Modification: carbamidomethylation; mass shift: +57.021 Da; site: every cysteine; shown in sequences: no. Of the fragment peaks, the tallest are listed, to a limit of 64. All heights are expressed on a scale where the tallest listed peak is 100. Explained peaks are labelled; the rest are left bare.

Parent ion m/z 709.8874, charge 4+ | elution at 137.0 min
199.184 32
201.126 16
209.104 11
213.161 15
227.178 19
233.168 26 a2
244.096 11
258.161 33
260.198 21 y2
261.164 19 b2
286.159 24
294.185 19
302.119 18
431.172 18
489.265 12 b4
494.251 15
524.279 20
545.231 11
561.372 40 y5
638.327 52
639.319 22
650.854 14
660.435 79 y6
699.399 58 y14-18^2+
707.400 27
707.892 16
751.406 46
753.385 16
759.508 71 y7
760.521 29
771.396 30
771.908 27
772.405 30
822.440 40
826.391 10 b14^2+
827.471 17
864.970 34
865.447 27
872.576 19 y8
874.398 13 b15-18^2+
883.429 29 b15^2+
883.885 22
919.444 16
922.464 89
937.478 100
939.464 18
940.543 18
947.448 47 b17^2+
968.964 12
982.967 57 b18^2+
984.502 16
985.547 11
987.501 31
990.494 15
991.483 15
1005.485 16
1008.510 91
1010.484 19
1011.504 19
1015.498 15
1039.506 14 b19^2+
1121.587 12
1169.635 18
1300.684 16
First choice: LFLN[Deamidated]EDDKPHNPMVNAGAIVVTSLIK
Posterior probability: 45%
Competing matches: LFLNEDDKPHN[Deamidated]PMVNAGAIVVTSLIK (30%); LFLNEDDKPHNPMVN[Deamidated]AGAIVVTSLIK (5%)
The doubt is over which residue is modified.

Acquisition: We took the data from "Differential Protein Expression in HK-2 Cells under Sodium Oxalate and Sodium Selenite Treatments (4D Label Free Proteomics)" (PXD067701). The origin of the sample is Homo sapiens. Experimental condition: strain: HK-2; material: cells; treatment: sodium oxalate. Digestion protease: trypsin. The spectra come from Q Exactive, and fragmentation was by HCD.